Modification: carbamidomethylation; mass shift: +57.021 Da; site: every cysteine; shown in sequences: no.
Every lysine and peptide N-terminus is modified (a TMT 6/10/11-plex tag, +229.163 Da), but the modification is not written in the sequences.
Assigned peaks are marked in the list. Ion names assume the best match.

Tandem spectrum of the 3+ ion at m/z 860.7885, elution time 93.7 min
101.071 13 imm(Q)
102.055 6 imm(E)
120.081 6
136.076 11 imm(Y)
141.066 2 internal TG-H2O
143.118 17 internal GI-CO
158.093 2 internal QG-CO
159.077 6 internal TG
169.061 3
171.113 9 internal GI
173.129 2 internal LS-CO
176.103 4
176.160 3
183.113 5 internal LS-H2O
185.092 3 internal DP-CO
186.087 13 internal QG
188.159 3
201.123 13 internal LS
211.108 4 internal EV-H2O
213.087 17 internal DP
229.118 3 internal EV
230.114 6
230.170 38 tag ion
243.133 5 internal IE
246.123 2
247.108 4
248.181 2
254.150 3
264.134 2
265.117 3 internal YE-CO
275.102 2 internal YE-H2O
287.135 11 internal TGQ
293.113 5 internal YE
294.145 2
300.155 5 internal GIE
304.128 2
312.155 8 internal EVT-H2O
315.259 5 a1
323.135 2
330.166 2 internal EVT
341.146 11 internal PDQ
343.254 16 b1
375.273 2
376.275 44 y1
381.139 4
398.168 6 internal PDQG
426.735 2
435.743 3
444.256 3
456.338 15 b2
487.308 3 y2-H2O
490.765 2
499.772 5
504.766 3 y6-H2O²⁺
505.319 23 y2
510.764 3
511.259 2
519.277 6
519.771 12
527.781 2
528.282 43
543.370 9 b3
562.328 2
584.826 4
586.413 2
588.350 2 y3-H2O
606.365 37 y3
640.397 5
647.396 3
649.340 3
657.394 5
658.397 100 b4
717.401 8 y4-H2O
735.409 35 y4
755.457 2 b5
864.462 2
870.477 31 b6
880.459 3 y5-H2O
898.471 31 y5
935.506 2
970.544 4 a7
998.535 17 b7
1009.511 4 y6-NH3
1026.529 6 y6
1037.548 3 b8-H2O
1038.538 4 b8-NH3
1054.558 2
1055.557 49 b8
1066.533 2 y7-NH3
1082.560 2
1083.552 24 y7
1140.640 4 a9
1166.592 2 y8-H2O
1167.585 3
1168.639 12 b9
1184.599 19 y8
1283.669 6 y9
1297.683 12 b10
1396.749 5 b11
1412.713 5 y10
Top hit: LLSDPDQGIEVTGQYETEK
Confidence in the match: 99%
Error: +2.5 ppm
Matched intensity: 82%
Backbone bonds with an ion: 18 of 18
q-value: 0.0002
Neutral mass: 2579.344 Da
Residues the ladder does not order: none

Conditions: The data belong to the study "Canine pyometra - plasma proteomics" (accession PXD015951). Organism(s): Canis lupus familiaris. Lithium-heparin plasma; BCA, reduction (DTT), alkylation (IAA), acetone precipitation, trypsin digestion; TMT sixplex labelling with pooled internal standard at 126; nanoLC C18 50 cm, 120 min gradient; Q Exactive Plus DDA Top8 positive mode, HCD. Experimental condition: material: blood plasma. The digest was prepared with trypsin. For these measurements the instrument was Q Exactive Plus.